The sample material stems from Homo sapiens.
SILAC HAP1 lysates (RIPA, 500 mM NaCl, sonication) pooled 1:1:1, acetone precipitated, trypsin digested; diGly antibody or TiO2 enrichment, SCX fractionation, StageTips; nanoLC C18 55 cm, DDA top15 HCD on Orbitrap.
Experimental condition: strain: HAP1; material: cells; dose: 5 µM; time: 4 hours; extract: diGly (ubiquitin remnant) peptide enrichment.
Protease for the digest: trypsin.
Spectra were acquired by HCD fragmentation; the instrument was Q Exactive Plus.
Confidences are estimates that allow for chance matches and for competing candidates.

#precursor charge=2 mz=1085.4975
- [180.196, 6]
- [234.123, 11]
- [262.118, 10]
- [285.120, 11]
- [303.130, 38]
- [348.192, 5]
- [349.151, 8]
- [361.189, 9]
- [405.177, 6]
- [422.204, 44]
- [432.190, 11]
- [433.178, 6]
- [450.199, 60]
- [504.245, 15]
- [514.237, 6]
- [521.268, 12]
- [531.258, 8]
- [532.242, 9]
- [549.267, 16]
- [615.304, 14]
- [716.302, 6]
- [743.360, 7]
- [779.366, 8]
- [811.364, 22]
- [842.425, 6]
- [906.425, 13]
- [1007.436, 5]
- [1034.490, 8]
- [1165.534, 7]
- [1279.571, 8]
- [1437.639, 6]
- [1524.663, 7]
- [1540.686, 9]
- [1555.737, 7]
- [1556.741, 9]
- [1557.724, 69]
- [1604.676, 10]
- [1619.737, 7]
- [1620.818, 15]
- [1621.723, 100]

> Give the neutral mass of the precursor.
Take the m/z, subtract 1.00728, multiply what remains by 2, and you get 2168.980 Da.

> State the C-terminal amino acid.
K (lysine).

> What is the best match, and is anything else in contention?
1) TSNFVPSSANMQYQGQQM(+15.99)K(+8.01): almost certain

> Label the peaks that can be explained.
234.123 is int(NF-28), 262.118 is int(NF), 285.120 is b3-18, 303.130 is b3, 349.151 is int(SNF), 361.189 is int(NFV), 422.204 is a4, 432.190 is b4-18, 450.199 is b4, 531.258 is b5-18, 532.242 is b5-17, 549.267 is b5, 615.304 is y5, 743.360 is y6, 779.366 is y14-64^2, 811.364 is y14^2, 842.425 is y7-64, 906.425 is y7, 1034.490 is y8, 1165.534 is y9, 1279.571 is y10, 1437.639 is y12, 1524.663 is y13, 1557.724 is y14-64, 1621.723 is y14

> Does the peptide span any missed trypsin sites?
None.